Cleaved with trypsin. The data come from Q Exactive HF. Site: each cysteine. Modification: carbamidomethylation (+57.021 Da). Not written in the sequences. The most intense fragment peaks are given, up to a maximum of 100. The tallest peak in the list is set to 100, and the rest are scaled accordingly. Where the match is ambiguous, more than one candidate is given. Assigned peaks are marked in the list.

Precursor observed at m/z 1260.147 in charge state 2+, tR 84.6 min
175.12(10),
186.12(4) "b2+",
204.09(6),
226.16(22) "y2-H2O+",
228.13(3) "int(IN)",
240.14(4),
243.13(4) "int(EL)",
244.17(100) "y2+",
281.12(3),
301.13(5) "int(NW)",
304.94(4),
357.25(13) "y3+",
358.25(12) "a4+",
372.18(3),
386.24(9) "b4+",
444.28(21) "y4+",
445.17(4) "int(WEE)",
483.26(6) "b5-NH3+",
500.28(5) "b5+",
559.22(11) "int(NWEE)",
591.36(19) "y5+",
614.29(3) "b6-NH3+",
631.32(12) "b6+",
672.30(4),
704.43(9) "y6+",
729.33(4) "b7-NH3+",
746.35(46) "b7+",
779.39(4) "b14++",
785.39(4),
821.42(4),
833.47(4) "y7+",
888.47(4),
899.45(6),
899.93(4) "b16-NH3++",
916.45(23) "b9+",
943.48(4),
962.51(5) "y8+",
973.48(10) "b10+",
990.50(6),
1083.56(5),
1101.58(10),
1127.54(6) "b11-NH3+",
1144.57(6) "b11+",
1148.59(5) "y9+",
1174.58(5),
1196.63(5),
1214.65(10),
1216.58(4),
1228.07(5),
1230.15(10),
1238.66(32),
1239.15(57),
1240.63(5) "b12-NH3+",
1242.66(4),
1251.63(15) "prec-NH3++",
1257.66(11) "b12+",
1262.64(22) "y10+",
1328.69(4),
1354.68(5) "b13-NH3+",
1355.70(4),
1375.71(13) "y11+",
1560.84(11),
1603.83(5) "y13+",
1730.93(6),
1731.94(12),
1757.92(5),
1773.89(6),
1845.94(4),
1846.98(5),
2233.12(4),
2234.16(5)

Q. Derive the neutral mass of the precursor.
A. 2518.279 Da, calculated as (m/z − 1.00728) × 2.

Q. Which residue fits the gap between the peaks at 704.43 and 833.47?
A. Here the gap is 129.04, a match for glutamate (E) with its residue mass of 129.04.

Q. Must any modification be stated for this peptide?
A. Yes, the peptide bears carbamylation on K11.

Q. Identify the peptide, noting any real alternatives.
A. KGSINMDGLGK(+43.01)INWEELFSLPK
Reliability: 0.90
Other candidates: none close

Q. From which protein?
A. phosphoenolpyruvate carboxykinase (GTP) (DPMN_174514, A0A9D4E6I1), residues 582 to 603.

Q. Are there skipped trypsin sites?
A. 1; cleavage was missed after K1.